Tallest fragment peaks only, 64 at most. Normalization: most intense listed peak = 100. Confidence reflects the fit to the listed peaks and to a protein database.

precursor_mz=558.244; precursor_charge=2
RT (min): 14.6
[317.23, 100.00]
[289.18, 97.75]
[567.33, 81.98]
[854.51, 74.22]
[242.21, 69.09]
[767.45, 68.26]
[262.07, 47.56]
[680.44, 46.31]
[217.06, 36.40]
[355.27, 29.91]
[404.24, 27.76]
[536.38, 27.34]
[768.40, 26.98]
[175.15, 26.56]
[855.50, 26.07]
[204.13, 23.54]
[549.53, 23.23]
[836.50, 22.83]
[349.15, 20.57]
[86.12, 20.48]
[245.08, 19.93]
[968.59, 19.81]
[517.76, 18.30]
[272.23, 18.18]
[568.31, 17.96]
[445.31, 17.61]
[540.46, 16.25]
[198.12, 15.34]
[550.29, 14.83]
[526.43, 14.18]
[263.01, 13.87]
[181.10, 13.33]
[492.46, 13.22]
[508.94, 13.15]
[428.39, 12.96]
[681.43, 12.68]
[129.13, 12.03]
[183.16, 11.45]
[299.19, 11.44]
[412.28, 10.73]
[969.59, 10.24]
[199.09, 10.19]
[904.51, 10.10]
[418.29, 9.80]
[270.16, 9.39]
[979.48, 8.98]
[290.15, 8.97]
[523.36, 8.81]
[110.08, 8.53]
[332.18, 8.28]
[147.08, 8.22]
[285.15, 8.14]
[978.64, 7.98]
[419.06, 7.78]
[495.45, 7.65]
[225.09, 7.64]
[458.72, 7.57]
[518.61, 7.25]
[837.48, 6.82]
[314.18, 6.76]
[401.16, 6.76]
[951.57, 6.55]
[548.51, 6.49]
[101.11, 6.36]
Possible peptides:
1. M[+15.9949]NSSIYDNR 0.99
Elemental formula: C44H70N14O18S; Calculated mass: 1114.4713 Da; Share of listed intensity explained: 53%; Bond coverage: 8 of 8; Taxon: Toxoplasma gondii; Measured neutral mass: 1114.473 Da
Assigned peaks:
m/z 289.18: y2
m/z 567.33: y4
m/z 854.51: y7
m/z 767.45: y6
m/z 262.07: b2
m/z 680.44: y5
m/z 404.24: y3
m/z 768.40: y6 13C
m/z 175.15: y1
m/z 855.50: y7 13C
m/z 549.53: precursor-H2O^2
m/z 836.50: y7-H2O
m/z 349.15: b3
m/z 86.12: imm L/I
m/z 245.08: b2-NH3
m/z 968.59: y8
m/z 272.23: y2-NH3
m/z 568.31: y4 13C
m/z 681.43: y5 13C
m/z 969.59: y8 13C
m/z 418.29: b4-H2O
m/z 332.18: b3-NH3
m/z 951.57: y8-NH3

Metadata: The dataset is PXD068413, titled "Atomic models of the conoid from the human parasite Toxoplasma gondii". The sample originates from Toxoplasma gondii. Peptides were produced with trypsin as the protease. Run on Orbitrap Eclipse. Fragment masses are of low resolution, good to about 0.5 m/z.